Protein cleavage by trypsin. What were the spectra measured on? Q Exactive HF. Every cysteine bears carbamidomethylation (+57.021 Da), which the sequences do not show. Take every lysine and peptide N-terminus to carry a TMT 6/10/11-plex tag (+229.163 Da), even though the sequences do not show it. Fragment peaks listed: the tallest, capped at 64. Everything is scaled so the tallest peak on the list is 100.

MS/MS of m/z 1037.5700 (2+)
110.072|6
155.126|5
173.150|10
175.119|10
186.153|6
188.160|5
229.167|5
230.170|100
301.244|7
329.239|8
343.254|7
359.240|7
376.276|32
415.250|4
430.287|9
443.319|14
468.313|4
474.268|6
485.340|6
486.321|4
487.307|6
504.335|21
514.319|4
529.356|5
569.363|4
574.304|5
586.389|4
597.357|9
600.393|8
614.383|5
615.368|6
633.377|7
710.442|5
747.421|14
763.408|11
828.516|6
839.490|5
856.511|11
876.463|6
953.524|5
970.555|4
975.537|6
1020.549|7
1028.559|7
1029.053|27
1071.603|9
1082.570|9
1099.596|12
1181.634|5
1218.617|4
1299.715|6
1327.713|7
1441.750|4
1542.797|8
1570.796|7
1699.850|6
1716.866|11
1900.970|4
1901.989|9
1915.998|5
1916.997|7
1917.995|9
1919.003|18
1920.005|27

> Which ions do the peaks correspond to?
y1 +K at 376.28, y2 +Q at 504.34, y3 +E at 633.38, y4 +N at 747.42, y5 +E at 876.46, y6 +V at 975.54, y8 +NE at 1218.62, b1 +V at 329.24, b2 +R at 485.34, b3 +E at 614.38, b5 +LE at 856.51, b6 +N at 970.56, b7 +E at 1099.60, b9 +VE at 1327.71, b10 +N at 1441.75, b11 +E at 1570.80, y2-H2O at 486.32, y2-NH3 at 487.31, y3-H2O at 615.37, b2-NH3 at 468.31, b3-NH3 at 597.36, b4-NH3 at 710.44, b5-NH3 at 839.49, b6-NH3 at 953.52, b7-NH3 at 1082.57, b8-NH3 at 1181.63, a1 at 301.24, a3 at 586.39, a5 at 828.52, a7 at 1071.60, a9 at 1299.72, a11 at 1542.80, precursor-H2O 2+ at 1028.56, precursor-NH3 2+ at 1029.05, intact tag at 230.17

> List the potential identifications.
VRELENEVENEQK
Confidence: 0.99

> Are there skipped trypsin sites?
1 missed, following R2.